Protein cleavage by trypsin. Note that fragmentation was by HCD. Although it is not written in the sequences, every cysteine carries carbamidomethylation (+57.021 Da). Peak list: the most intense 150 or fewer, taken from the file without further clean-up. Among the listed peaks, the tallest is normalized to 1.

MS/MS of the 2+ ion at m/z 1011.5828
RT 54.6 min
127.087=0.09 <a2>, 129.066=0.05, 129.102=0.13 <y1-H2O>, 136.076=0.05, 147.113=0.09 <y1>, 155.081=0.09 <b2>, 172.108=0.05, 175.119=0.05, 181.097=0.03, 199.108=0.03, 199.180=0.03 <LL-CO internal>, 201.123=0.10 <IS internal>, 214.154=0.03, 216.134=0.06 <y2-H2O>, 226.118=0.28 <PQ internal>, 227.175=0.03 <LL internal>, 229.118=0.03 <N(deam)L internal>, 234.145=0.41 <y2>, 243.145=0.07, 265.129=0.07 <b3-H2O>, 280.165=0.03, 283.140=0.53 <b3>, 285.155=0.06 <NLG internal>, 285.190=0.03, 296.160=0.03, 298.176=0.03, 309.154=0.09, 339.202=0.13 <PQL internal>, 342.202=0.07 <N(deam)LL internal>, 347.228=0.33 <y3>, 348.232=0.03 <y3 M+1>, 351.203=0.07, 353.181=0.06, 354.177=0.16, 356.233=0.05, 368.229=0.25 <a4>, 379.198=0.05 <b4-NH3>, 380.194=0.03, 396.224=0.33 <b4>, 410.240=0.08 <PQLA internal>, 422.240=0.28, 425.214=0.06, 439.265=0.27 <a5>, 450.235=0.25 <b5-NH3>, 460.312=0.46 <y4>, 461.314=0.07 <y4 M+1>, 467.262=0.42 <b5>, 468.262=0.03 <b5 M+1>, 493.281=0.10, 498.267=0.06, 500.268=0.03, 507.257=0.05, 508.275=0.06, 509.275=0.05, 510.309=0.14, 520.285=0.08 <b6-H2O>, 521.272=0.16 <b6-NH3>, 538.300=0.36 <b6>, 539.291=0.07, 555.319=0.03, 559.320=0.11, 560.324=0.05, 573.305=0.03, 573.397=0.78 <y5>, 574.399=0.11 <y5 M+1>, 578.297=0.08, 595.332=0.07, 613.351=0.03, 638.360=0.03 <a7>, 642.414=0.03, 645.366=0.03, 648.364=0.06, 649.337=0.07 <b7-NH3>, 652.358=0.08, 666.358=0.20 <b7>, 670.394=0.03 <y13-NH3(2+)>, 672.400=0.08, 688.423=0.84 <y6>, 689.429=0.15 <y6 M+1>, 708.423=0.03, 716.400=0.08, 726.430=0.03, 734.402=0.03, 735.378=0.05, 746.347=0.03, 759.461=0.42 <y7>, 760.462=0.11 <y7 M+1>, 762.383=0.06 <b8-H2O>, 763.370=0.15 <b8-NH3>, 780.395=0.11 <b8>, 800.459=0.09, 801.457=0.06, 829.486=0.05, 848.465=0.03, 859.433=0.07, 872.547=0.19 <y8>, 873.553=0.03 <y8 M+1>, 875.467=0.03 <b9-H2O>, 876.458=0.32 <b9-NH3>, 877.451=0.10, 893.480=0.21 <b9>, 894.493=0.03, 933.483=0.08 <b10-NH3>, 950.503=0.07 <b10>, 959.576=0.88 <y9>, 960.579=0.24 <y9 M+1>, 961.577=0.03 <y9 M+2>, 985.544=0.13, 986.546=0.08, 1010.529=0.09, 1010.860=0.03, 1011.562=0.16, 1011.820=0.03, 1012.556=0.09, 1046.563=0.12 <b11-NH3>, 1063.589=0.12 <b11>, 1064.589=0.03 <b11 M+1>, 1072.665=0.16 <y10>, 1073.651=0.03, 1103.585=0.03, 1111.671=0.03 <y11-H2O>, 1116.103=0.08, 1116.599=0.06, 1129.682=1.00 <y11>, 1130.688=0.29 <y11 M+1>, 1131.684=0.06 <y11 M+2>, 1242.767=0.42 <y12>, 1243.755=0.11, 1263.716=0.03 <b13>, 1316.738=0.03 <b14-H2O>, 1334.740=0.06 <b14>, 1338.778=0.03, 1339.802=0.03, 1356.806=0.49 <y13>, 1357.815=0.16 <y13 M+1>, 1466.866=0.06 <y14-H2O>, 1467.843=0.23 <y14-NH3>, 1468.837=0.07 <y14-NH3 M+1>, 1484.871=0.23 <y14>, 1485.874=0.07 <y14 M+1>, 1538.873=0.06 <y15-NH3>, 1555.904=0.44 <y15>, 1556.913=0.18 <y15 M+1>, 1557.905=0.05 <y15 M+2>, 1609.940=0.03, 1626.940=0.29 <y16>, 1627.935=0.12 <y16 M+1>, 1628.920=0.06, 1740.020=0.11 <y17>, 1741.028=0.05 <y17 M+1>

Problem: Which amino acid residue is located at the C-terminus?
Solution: K, that is, lysine.

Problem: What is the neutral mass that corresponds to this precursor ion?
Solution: Using (m/z − 1.00728) × 2, the mass is 2021.151 Da.

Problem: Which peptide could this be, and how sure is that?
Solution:
1. GPQLAAQNLGISLAN(deam)LLLSK (prob. 0.99)